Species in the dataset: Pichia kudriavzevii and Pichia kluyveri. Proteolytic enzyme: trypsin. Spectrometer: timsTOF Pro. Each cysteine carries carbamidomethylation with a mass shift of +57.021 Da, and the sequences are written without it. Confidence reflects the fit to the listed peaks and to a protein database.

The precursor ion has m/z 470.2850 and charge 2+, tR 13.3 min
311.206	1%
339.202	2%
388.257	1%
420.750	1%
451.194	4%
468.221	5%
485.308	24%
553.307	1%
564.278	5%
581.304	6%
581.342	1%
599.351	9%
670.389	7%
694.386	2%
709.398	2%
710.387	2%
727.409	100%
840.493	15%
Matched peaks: y4 388.257 | y5 485.308 | y6 599.351 | y7 670.389 | y8 727.409 | y9 840.493 | y9++ 420.750 | y8-NH3 710.387 | internal-PGAI 339.202
Call: VIGANPGAIK [99%]
PTMs: none
Share of listed intensity explained: 85%
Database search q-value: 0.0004
From protein: Thioredoxin (DAPK24_037290, A0AAV5R6G2)
Residues: 127-136
Species: Pichia kluyveri
Measured neutral mass: 938.555 Da
Stretches of unproven order: G7-K10